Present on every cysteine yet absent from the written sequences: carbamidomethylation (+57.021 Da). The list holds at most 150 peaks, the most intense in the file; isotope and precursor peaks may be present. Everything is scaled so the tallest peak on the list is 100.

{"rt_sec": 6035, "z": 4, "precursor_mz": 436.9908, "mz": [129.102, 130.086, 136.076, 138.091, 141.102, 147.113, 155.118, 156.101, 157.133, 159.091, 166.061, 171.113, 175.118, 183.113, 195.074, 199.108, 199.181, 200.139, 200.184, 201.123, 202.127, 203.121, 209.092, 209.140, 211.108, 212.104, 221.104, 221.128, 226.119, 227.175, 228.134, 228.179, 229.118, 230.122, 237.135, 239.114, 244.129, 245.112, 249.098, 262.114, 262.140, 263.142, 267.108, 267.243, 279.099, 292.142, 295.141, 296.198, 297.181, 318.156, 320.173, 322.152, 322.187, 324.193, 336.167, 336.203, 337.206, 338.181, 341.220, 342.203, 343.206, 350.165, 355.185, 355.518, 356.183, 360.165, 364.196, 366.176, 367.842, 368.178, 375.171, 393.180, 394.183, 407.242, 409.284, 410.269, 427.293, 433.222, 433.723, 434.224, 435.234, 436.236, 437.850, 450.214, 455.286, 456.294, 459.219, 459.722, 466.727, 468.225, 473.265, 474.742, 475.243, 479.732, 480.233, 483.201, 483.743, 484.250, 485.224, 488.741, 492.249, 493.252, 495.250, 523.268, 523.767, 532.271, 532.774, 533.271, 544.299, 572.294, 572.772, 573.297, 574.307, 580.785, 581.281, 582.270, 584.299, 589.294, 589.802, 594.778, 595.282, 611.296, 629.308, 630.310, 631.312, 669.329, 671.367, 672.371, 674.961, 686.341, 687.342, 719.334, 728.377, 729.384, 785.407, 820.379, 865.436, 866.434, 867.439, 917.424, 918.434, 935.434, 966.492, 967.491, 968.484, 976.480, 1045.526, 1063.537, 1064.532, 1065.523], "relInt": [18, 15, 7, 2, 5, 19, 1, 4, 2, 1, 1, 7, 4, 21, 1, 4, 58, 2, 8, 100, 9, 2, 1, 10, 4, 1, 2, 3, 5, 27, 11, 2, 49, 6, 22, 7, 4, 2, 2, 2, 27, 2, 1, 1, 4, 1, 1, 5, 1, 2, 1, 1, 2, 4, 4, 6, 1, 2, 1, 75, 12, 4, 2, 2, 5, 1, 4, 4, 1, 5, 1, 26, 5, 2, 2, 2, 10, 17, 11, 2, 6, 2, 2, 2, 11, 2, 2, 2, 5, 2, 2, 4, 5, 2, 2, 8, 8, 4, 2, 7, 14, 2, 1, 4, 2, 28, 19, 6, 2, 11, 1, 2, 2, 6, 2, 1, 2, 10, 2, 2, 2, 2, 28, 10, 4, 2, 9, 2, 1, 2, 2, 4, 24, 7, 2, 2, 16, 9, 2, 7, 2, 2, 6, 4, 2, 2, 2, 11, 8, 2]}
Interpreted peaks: 129.102 [y(1)-H2O], 130.086 [y(1)-NH3], 147.113 [y(1)], 171.113 [int(PT-CO)], 199.108 [int(PT)], 199.181 [a(2)], 200.139 [int(LN-CO)], 200.184 [a(2) iso1], 201.123 [int(LD-CO)], 202.127 [int(LD-CO) iso1], 209.140 [int(HV-CO)], 212.104 [int(NP)], 221.104 [int(TH-H2O)], 227.175 [b(2)], 228.134 [int(LN)], 228.179 [b(2) iso1], 229.118 [int(LD)], 230.122 [int(LD) iso1], 237.135 [int(HV)], 239.114 [int(TH)], 244.129 [y(2)-H2O], 245.112 [y(2)-NH3], 262.140 [y(2)], 263.142 [y(2) iso1], 318.156 [int(PTH-H2O)], 320.173 [int(THV-H2O)], 324.193 [b(3)-H2O], 336.167 [int(PTH)], 336.203 [int(VHV)], 337.206 [int(VHV) iso1], 338.181 [int(THV)], 341.220 [int(LLN)], 342.203 [b(3)], 343.206 [b(3) iso1], 355.185 [y(9)+++], 355.518 [y(9)+++ iso1], 368.178 [int(HVM)], 375.171 [y(3)-H2O], 393.180 [y(3)], 394.183 [y(3) iso1], 427.293 [a(4)], 433.222 [y(7)++], 433.723 [y(7)++ iso1], 434.224 [y(7)++ iso2], 435.234 [int(PTHV)], 436.236 [int(PTHV) iso1], 455.286 [b(4)], 456.294 [b(4) iso1], 473.265 [int(HVHV)], 474.742 [y(8)-H2O++], 475.243 [int(THVH)], 483.201 [int(HVMD)], 483.743 [y(8)++], 492.249 [y(4)], 493.252 [y(4) iso1], 523.268 [y(9)-H2O++], 523.767 [y(9)-H2O++ iso1], 532.271 [y(9)++], 532.774 [y(9)++ iso1], 533.271 [y(9)++ iso2], 572.294 [int(PTHVH)], 573.297 [int(PTHVH) iso1], 580.785 [y(10)-NH3++], 589.294 [y(10)++], 611.296 [y(5)-H2O], 629.308 [y(5)], 630.310 [y(5) iso1], 631.312 [y(5) iso2], 671.367 [int(PTHVHV)], 672.371 [int(PTHVHV) iso1], 728.377 [y(6)], 729.384 [y(6) iso1], 865.436 [y(7)], 866.434 [y(7) iso1], 867.439 [y(7) iso2], 966.492 [y(8)], 967.491 [y(8) iso1], 1045.526 [y(9)-H2O], 1063.537 [y(9)], 1064.532 [y(9) iso1]
Peptide call: ILDLLNPTHVHVMDK
Posterior probability: 0.99
Monoisotopic mass: 1743.9342 Da; Intensity explained: 82%; Cleavages seen: 13 of 14; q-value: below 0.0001; Order taken from the database: none

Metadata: The material is from Glycine max. Sample details: material: leaf; setting: growth chamber, vermiculite; time: 28 days after planting. Protein cleavage by trypsin. Spectra were acquired on Q Exactive HF.